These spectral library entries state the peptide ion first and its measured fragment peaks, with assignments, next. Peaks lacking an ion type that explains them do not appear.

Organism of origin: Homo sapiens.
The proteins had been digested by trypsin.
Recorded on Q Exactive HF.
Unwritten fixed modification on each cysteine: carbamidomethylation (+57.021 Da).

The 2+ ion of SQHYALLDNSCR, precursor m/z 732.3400
110.072 93 imm H
335.149 29 y2
353.155 89 b3
536.225 52 y4
624.793 26 y10^2
764.333 25 y6
877.425 24 y7
948.446 100 y8
1111.529 91 y9
Conf.: very strong

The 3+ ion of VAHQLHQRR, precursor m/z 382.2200
110.071 100 imm H
112.087 5 imm R-17
143.118 19 a2
171.112 5 b2
175.119 39 y1
209.102 16 int(AH)
266.123 4 int(HQ)
290.160 3 b3-18
325.518 48 y7^3
349.196 11 y8^3
355.214 14 y5^2
410.728 13 y6-17^2
419.245 39 y6^2
479.261 6 y7-17^2
487.773 40 y7^2
523.293 38 y8^2
692.390 4 y5-17
820.445 5 y6-17
Conf.: very strong